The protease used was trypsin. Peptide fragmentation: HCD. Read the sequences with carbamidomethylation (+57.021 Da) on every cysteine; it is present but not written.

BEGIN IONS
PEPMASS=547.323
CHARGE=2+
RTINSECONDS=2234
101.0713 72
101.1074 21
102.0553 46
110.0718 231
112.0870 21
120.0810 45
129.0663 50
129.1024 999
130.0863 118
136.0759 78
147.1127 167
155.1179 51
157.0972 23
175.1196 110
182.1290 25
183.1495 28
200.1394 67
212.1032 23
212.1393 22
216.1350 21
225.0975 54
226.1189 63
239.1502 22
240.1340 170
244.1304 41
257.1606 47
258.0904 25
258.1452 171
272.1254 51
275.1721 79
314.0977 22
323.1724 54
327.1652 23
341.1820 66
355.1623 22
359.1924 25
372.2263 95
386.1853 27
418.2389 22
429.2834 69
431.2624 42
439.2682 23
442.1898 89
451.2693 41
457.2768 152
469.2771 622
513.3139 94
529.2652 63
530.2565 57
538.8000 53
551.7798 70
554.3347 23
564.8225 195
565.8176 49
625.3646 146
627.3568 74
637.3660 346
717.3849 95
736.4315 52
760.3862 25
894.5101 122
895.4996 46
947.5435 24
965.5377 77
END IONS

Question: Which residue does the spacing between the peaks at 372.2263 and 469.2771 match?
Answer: Difference 97.0508, in line with proline (P) (residue mass 97.0528).

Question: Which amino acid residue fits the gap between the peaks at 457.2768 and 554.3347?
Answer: Peak-to-peak difference 97.0579; matches proline (P), residue mass 97.0528.

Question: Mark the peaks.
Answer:
- 129.1024: y1-H2O
- 469.2771: y4
- 637.3660: y6
- 258.1452: y2-NH3
- 147.1127: y1
- 457.2768: b5
- 625.3646: b7
- 894.5101: y9
- 130.0863: y1-NH3
- 372.2263: y3
- 275.1721: y2
- 965.5377: y10
- 101.0713: Q immonium
- 429.2834: a5
- 200.1394: b2
- 341.1820: b4-NH3
- 226.1189: int(PQ)
- 323.1724: int(PPQ)
- 538.8000: precursor-NH3^2
- 736.4315: y7
- 257.1606: y2-H2O
- 451.2693: y4-H2O
- 182.1290: b2-H2O
- 947.5435: b10
- 439.2682: b5-H2O
- 554.3347: b6
- 101.1074: a1

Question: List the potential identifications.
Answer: {"KASAVPAPPQK": "99%"}

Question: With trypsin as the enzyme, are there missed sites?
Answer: Number missed: 1, directly after K1.